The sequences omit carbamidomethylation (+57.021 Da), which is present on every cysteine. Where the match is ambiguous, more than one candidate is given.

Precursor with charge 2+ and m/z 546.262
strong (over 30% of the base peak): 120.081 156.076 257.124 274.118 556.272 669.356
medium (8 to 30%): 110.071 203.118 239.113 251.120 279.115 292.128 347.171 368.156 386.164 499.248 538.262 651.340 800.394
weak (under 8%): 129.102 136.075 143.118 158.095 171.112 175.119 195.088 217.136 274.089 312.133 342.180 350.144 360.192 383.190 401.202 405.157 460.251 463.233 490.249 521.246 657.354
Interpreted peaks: 156.076 (y1); 257.124 (y2); 386.164 (y3); 499.248 (y4); 556.272 (y5); 669.356 (y6); 800.394 (y7); 292.128 (b3); 239.113 (y2-H2O); 368.156 (y3-H2O); 538.262 (y5-H2O); 651.340 (y6-H2O); 274.118 (b3-H2O); 405.157 (b4-H2O); 143.118 (internal-LG-CO); 171.112 (internal-LG); 251.120 (internal-FM-CO); 279.115 (internal-FM); 401.202 (internal-GLET); 110.071 (immonium H); 120.081 (immonium F)
Proposed peptide: GSFMLGLETH
How sure: confident
Competing matches: n/a
Formula: C48H74N12O15S
Theoretical neutral mass: 1090.5117 Da
Bonds covered: 7 of 9
Protein: COP9 signalosome complex subunit 5 (COPS5, Q92905)
Residues the ladder does not order: G1-F3

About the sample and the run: Species of origin: Homo sapiens. Fragmented by HCD.